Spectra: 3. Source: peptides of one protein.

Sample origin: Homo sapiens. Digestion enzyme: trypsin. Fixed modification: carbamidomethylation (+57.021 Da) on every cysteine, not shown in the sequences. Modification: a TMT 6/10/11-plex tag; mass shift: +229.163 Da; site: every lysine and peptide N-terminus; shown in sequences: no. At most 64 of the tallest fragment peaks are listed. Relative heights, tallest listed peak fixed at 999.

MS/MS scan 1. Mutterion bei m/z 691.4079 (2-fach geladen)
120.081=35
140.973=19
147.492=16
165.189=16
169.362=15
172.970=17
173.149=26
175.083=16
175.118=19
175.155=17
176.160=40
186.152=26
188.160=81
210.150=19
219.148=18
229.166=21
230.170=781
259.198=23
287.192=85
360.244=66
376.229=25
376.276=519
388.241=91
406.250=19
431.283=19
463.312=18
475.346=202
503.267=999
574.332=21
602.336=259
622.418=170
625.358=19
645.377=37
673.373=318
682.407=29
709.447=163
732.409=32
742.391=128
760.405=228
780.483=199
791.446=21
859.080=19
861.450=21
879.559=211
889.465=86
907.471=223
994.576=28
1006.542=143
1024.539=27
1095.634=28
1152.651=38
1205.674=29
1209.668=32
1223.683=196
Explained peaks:
  120.08 imm. F
  230.17 tag ion
  259.20 a1
  287.19 b1
  360.24 a2
  376.28 y1
  388.24 b2
  475.35 y2
  503.27 b3
  602.34 b4
  622.42 y3
  645.38 a5
  673.37 b5
  682.41 precursor-H2O++
  709.45 y4
  732.41 a6
  742.39 b6-H2O
  760.41 b6
  780.48 y5
  879.56 y6
  889.47 b7-H2O
  907.47 b7
  994.58 y7
  1006.54 b8
  1095.63 y8
Peptide candidates:
1. GTDVASFVK, probability 0.99

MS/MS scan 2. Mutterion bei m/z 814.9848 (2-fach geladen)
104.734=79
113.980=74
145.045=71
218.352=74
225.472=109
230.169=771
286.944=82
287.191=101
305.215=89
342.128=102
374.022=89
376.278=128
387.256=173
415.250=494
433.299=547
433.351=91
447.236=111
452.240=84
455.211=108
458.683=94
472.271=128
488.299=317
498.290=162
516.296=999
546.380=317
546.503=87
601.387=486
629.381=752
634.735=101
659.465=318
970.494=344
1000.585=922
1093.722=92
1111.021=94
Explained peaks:
  230.17 tag ion
  287.19 b1
  342.13 internal-PED
  376.28 y1
  387.26 a2
  415.25 b2
  433.30 y2
  455.21 internal-IPED
  488.30 a3
  498.29 b3-H2O
  516.30 b3
  546.38 y3
  601.39 a4
  629.38 b4
  659.47 y4
  970.49 b7
  1000.59 y7
Peptide candidates:
1. GQTIPEDILGK, probability 0.99

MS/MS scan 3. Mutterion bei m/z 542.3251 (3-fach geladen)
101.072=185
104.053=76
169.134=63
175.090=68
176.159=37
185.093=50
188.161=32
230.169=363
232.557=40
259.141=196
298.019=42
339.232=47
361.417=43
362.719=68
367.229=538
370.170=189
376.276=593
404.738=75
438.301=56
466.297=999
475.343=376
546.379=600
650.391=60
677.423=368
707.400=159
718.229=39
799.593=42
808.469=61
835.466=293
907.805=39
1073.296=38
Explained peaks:
  101.07 imm. Q
  104.05 imm. M
  185.09 internal-PS
  230.17 tag ion
  339.23 a1
  367.23 b1
  370.17 internal-PSGQ
  376.28 y1
  438.30 a2
  466.30 b2
  475.34 y2
  546.38 y3
  650.39 b4
  677.42 y4
  707.40 b5
  835.47 b6
Peptide candidates:
1. HVPSGQIMAVK, probability 0.99

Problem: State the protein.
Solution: Dual specificity mitogen-activated protein kinase kinase 6 (MAP2K6, P52564).

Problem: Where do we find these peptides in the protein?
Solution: HVPSGQIMAVK (72-82), GQTIPEDILGK (147-157), GTDVASFVK (321-329).

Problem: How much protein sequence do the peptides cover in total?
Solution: Of the 334 residues in the protein, the peptides cover 31, or 9%.